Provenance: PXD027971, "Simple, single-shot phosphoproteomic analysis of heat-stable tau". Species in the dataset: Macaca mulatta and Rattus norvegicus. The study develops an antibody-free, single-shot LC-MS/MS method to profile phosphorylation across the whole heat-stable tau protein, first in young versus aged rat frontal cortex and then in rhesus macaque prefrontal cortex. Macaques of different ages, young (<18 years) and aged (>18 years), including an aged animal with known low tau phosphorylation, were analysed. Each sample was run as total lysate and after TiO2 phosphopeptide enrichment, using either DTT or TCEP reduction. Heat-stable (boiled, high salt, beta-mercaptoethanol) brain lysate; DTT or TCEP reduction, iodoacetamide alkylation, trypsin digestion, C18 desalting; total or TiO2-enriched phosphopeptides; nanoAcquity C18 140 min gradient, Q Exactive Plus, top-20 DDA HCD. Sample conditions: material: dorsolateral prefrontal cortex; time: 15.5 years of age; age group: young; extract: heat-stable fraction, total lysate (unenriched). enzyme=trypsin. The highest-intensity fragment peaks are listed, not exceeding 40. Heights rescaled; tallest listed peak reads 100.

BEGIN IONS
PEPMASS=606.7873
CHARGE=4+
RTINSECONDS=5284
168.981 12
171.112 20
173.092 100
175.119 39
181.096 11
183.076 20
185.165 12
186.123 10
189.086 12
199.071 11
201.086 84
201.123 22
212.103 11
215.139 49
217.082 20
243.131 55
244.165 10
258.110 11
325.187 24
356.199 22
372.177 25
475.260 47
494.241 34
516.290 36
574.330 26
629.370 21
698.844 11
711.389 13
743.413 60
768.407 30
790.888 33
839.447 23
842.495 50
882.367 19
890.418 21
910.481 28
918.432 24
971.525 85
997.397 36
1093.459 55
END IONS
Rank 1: AEEAGIGDTPSLEDEAAGHVTQAR (highly likely, 90%)
Modifications: none
Chemical formula: C99H158N30O41
Calculated monoisotopic mass: 2423.1201 Da
Precursor mass error: +0.0 ppm
Matched intensity: 50%
Cleavages seen: 10 of 23
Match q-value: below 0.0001
Taxon: Macaca mulatta
Neutral mass: 2423.120 Da
Assignments: 175.119 -> y1; 475.260 -> y4; 574.330 -> y5; 711.389 -> y6; 356.199 -> y6(2+); 768.407 -> y7; 839.447 -> y8; 910.481 -> y9; 698.844 -> y13(2+); 790.888 -> y15(2+); 201.086 -> b2; 890.418 -> y17-NH3(2+); 918.432 -> y18-H2O(2+); 183.076 -> b2-H2O; 173.092 -> a2; 171.112 -> int(GI); 189.086 -> int(DT-CO); 199.071 -> int(DT-H2O); 201.123 -> int(SL); 217.082 -> int(DT); 258.110 -> int(EAG)